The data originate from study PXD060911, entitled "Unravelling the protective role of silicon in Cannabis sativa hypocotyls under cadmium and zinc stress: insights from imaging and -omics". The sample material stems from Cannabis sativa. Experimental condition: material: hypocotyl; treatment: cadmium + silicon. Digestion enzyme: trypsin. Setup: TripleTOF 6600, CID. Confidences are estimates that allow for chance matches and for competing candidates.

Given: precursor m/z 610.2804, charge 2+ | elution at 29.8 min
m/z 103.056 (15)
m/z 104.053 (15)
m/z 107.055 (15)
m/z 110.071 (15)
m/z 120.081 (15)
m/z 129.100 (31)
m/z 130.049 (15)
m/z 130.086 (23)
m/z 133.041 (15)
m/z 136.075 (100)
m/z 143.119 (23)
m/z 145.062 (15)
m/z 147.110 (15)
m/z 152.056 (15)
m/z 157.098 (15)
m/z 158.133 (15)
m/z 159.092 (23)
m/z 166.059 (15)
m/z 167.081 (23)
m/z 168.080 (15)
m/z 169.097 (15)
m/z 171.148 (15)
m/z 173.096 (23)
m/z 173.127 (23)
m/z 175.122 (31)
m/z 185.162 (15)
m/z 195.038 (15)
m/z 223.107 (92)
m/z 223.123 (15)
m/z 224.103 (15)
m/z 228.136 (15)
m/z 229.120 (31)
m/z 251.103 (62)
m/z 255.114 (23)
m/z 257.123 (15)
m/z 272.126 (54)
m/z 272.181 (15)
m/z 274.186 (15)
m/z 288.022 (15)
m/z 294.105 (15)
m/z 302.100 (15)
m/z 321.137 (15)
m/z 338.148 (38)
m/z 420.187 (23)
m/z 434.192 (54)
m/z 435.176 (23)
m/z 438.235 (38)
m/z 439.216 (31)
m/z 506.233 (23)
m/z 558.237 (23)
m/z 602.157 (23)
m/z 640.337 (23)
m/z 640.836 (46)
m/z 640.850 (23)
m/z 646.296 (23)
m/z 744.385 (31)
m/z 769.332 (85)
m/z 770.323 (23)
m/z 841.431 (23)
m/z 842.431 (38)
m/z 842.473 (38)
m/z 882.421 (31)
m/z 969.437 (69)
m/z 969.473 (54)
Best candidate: SYSLSEDGSFK
Estimated probability: 0.99
Lower-ranked matches: none
Modified residues: none
Molecular formula: C53H78N12O21
Theoretical neutral mass: 1218.5404 Da
Precursor error: +4.8 ppm
Explained intensity: 31%
Backbone bonds with an ion: 5 of 10
Identified fragments: imm(F) 120.081, y(1)-NH3 130.086, imm(Y) 136.075, y(1) 147.110, a(2) 223.107, b(2) 251.103, y(4) 438.235, y(10)-NH3++ 558.237, y(7) 769.332, y(8) 882.421, y(9) 969.437